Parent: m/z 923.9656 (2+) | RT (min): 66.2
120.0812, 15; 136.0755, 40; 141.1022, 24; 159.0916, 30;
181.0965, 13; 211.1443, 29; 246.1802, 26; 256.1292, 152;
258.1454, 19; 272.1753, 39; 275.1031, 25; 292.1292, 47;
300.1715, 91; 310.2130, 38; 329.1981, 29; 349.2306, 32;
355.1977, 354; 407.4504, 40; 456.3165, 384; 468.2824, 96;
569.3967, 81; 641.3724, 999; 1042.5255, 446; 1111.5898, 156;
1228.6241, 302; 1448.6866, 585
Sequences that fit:
1. IWVGYWSQADPQLGAR - 90%
Modifications: none | Molecular formula: C86H123N23O23 | Error: +0.2 ppm | Bonds covered: 5 of 15
Identified fragments:
mz,ion
136.0755,imm. Y
159.0916,imm. W
272.1753,a2
300.1715,b2
641.3724,y6
1042.5255,y10
1228.6241,y11
1448.6866,y13

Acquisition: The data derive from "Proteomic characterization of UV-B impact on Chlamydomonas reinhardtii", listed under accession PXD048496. Sample origin: Chlamydomonas reinhardtii. Sample details: material: cells, membrane-enriched pellet; treatment: UV-B; time: 16 h; medium: High Salt Medium. Proteins were subjected to digestion with trypsin. Tandem mass spectra were obtained on Q Exactive HF.